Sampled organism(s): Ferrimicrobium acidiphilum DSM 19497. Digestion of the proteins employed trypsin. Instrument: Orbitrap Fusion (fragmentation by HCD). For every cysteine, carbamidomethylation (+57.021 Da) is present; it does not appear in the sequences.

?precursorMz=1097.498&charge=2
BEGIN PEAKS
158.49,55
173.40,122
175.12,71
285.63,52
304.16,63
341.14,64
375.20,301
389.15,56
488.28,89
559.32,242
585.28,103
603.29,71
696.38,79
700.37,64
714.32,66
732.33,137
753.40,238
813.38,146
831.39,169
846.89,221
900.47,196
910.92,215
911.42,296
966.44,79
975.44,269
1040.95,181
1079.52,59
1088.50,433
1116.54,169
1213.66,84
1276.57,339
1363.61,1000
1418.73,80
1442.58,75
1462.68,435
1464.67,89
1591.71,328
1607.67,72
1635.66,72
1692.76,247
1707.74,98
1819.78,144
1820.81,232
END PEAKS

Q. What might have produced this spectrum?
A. LMEGATEVSCSEFGHAIAER
Est. probability: 0.99

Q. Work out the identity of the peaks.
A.
ion	m/z
y(1)+	175.12
y(2)+	304.16
y(3)+	375.20
MEGA internal	389.15
y(4)+	488.28
y(5)+	559.32
b(6)-H2O+	585.28
y(6)+	696.38
b(7)-H2O+	714.32
b(7)+	732.33
y(7)+	753.40
b(8)-H2O+	813.38
b(8)+	831.39
y(15)++	846.89
y(8)+	900.47
y(17)++	910.92
y(17)++ 13C	911.42
y(18)-H2O++	966.44
y(18)++	975.44
y(19)++	1040.95
p-H2O++	1088.50
y(10)+	1116.54
y(11)+	1276.57
y(12)+	1363.61
y(13)+	1462.68
y(14)+	1591.71
b(15)+	1635.66
y(15)+	1692.76
b(17)+	1819.78
y(17)+	1820.81

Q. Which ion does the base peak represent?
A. The m/z 1363.61 peak is y(12)+, meaning the last 12 residues (SCSEFGHAIAER), charge 1+.

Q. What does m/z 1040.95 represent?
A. m/z 1040.95 is y(19)++: the last 19 residues (MEGATEVSCSEFGHAIAER), charge 2+.

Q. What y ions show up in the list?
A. y1, y2, y3, y4, y5, y6, y7, y8, y10, y11, y12, y13, y14, y15, y17, y18 and y19.